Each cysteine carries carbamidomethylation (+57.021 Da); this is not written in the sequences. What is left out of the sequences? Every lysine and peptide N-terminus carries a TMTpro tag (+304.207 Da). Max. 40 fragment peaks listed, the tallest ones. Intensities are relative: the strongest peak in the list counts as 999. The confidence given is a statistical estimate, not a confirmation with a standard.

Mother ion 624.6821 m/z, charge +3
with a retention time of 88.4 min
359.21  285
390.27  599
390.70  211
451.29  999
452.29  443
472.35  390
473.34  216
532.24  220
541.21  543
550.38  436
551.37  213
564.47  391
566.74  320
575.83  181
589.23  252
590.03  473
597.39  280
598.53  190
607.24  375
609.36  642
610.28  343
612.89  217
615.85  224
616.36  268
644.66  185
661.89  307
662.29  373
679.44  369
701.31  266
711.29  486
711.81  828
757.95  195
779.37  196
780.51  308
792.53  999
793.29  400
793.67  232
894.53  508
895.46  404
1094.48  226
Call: TDGTLWDGLHIALR
Certainty: firm, 99%
Next best: none
PTMs: only the fixed ones; Molecular formula: C78[13C]7H135N21[15N]2O24; Explained intensity: 47%; Bond coverage: 9 of 13; Order taken from the database: T1-D2, G3-T4, A12-R14
Fragment matches: {"359.21": "y3+", "472.35": "y4+", "609.36": "y5+", "779.37": "y7+", "390.27": "y7++", "894.53": "y8+", "541.21": "y9++", "597.39": "y10++", "451.29": "y12+++", "679.44": "b4+", "792.53": "b5+", "575.83": "b8++", "701.31": "b10++", "550.38": "a3+", "610.28": "y5+ isotope"}

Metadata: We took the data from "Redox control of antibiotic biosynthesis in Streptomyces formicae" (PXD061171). The sample under study is from Streptomyces formicae. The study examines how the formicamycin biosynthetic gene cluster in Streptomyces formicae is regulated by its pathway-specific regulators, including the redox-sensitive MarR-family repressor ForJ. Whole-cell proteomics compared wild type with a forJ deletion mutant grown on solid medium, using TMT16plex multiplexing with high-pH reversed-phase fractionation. Recorded for this sample: material: whole-cell biomass; medium: SFM agar; time: 5 days growth. Proteins were proteolysed with trypsin. Fragmentation by CID; spectra measured on Orbitrap Eclipse. Expect fragment mass errors of up to 0.5 m/z.